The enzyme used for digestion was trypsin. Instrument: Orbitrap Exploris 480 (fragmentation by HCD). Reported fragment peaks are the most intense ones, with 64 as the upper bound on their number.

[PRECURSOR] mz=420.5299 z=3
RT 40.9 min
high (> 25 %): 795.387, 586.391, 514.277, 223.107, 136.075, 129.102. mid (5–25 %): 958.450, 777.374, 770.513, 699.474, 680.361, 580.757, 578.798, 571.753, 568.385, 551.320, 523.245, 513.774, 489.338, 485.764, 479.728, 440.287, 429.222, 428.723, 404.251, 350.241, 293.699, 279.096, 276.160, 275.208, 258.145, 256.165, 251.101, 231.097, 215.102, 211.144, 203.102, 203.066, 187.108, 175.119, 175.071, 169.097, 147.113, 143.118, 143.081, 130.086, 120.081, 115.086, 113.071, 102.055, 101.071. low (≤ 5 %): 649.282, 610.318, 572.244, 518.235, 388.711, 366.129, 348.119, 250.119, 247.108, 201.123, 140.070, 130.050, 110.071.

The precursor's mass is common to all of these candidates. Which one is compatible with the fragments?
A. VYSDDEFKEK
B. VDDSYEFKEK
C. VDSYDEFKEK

C - VDSYDEFKEK. Tally of matched b and y ions: 7 for A, 8 for B and 10 for C.

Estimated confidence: very strong
Assignments: 102.055: E immonium; 120.081: F immonium; 129.102: y1-18; 130.086: y1-17; 136.075: Y immonium; 147.113: y1; 187.108: a2; 215.102: b2; 258.145: y2-18; 348.119: internal DSY-18; 366.129: internal DSY; 404.251: y3; 479.728: y7^2; 523.245: y8^2; 551.320: y4; 571.753: y9-18^2; 572.244: y9-17^2; 580.757: y9^2; 680.361: y5; 777.374: y6-18; 795.387: y6; 958.450: y7
Further peaks fit a co-eluting peptide: AALPTLKK, 2+, precursor 421.28. Ions: 143.081: b2; 256.165: b3; 275.208: y2; 489.338: y4; 586.391: y5; 699.474: y6; 770.513: y7